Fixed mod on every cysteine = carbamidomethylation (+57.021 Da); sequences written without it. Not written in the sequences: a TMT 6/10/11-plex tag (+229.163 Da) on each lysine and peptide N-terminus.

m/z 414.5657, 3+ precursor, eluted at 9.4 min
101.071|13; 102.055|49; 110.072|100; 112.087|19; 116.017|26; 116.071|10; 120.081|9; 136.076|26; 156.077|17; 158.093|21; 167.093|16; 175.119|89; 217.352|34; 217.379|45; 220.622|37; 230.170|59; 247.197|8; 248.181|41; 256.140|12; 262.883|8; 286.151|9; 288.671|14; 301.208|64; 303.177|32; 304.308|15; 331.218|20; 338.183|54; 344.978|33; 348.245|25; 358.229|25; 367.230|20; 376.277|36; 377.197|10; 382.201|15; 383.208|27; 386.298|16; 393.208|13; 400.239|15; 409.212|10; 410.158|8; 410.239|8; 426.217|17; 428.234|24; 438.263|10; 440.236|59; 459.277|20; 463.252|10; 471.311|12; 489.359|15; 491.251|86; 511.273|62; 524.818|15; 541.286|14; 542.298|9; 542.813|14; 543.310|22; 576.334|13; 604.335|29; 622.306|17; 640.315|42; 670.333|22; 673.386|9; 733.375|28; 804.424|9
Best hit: TQLTEHQR
Match confidence: 0.98
PTMs: only the fixed ones | Chemical formula: C49[13C]4H89N16[15N]O17 | Matched intensity: 35% | Source protein: Zinc finger protein 90 (Zfp90, Q4V8A8) | Position in protein: 264-271 | Precursor neutral mass: 1240.675 Da | Order not shown by the fragments: T4-E5
Ion assignments: immonium Q at 101.07; immonium E at 102.06; immonium H at 110.07; immonium R-NH3 at 112.09; y1-NH3 at 158.09; y1 at 175.12; y3(2+) at 220.62; tag ion at 230.17; y2-NH3 at 286.15; y2 at 303.18; b1 at 331.22; y6-H2O(2+) at 383.21; y3 at 440.24; b2 at 459.28; y5 at 670.33

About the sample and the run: The analysed material came from Rattus norvegicus. Sample conditions: material: adenohypophysis; multiplexed conditions: negative control and GnRH (gonadorelin) treated. Proteins were digested with trypsin. Instrument used: Q Exactive HF. Fragmentation used: HCD.